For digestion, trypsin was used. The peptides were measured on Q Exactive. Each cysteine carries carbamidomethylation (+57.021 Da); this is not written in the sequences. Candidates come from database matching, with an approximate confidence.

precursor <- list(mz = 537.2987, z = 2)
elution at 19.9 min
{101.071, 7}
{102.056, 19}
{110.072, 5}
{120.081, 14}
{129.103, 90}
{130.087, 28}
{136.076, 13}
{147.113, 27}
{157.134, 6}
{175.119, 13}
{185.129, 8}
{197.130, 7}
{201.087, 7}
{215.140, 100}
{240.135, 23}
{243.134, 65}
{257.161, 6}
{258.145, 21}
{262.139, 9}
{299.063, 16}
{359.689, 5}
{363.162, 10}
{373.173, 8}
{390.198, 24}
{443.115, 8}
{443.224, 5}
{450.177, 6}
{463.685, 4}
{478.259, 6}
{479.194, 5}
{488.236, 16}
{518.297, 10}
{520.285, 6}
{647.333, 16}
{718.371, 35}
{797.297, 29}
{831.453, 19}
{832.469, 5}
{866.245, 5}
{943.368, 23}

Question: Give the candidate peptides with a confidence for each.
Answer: LELAEKNEK
Confidence in the match: 99%

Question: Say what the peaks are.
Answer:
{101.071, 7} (n/a)
{102.056, 19} (immonium E)
{110.072, 5} (n/a)
{120.081, 14} (n/a)
{129.103, 90} (y1-H2O)
{130.087, 28} (y1-NH3)
{136.076, 13} (n/a)
{147.113, 27} (y1)
{157.134, 6} (int(LA-CO))
{175.119, 13} (n/a)
{185.129, 8} (int(LA))
{197.130, 7} (n/a)
{201.087, 7} (int(AE))
{215.140, 100} (a2)
{240.135, 23} (n/a)
{243.134, 65} (b2)
{257.161, 6} (n/a)
{258.145, 21} (y2-H2O)
{262.139, 9} (n/a)
{299.063, 16} (n/a)
{359.689, 5} (y6^2)
{363.162, 10} (n/a)
{373.173, 8} (y3-NH3)
{390.198, 24} (y3)
{443.115, 8} (n/a)
{443.224, 5} (int(AEKN))
{450.177, 6} (n/a)
{463.685, 4} (n/a)
{478.259, 6} (n/a)
{479.194, 5} (n/a)
{488.236, 16} (n/a)
{518.297, 10} (y4)
{520.285, 6} (n/a)
{647.333, 16} (y5)
{718.371, 35} (y6)
{797.297, 29} (n/a)
{831.453, 19} (y7)
{832.469, 5} (n/a)
{866.245, 5} (n/a)
{943.368, 23} (n/a)

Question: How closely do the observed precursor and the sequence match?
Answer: Referenced to the computed m/z of 537.2955, the error is +6.0 ppm.